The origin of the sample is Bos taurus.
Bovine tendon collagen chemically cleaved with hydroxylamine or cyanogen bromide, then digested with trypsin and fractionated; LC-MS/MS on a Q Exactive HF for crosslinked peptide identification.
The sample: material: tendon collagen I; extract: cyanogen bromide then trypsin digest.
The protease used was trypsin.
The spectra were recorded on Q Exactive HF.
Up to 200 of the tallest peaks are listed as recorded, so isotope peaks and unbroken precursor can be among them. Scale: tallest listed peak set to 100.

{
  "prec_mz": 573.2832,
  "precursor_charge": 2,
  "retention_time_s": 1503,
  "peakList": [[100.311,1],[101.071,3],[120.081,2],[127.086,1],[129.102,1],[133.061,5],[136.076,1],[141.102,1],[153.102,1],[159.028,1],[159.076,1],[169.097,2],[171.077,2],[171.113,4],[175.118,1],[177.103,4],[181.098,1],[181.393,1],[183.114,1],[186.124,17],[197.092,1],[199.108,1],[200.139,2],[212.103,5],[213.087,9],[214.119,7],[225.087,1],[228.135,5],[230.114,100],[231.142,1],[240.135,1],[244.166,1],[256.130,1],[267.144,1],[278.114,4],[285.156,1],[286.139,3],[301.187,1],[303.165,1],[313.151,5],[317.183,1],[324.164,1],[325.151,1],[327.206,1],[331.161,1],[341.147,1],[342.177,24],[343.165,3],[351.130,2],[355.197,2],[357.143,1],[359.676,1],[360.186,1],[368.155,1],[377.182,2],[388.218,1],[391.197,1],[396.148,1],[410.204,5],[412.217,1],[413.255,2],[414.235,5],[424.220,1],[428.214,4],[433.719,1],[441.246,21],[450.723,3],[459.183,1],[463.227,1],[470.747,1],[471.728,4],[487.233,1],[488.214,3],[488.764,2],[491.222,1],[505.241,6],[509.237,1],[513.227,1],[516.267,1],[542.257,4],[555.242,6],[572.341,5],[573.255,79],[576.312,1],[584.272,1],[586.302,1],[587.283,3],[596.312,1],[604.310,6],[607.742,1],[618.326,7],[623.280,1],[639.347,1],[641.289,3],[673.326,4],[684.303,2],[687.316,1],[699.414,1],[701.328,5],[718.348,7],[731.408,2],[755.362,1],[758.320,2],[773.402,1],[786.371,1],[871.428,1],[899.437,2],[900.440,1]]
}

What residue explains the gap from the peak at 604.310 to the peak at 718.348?
A difference of 114.038 is observed; it matches asparagine (N), residue mass 114.043.

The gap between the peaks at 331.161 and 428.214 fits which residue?
The spacing of 97.053 matches proline (P), whose residue mass is 97.053.

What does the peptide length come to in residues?
Number of residues: 10.

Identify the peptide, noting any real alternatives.
NVQVYNPTPN, probability 99%

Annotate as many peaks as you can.
y2 230.114 | b3 342.177 | b4 441.246 | a2 186.124 | y2-NH3 213.087 | b2 214.119 | b6 718.348 | b5 604.310 | QVYN internal 505.241 | y4-H2O 410.204 | VQ internal 228.135 | y3-H2O 313.151 | b6-NH3 701.328 | y1 133.061 | y2-H2O 212.103 | y4 428.214 | y5 542.257 | YN internal 278.114 | PT-CO internal 171.113 | b5-NH3 587.283 | imm. Q 101.071 | VYN internal 377.182 | VQ-CO internal 200.139 | QVY internal 391.197 | y6-H2O 687.316 | PT internal 199.108 | b3-NH3 325.151 | y3 331.161 | imm. Y 136.076 | a5 576.312 | VQV internal 327.206 | b4-NH3 424.220 | PT-H2O internal 181.098 | b3-H2O 324.164 | b5-H2O 586.302 | b2-NH3 197.092

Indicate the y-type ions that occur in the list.
y1, y2, y3, y4 and y5.

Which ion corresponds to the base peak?
The ion y2 accounts for m/z 230.114: the last 2 residues (PN), charge 1+.

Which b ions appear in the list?
b2, b3, b4, b5 and b6.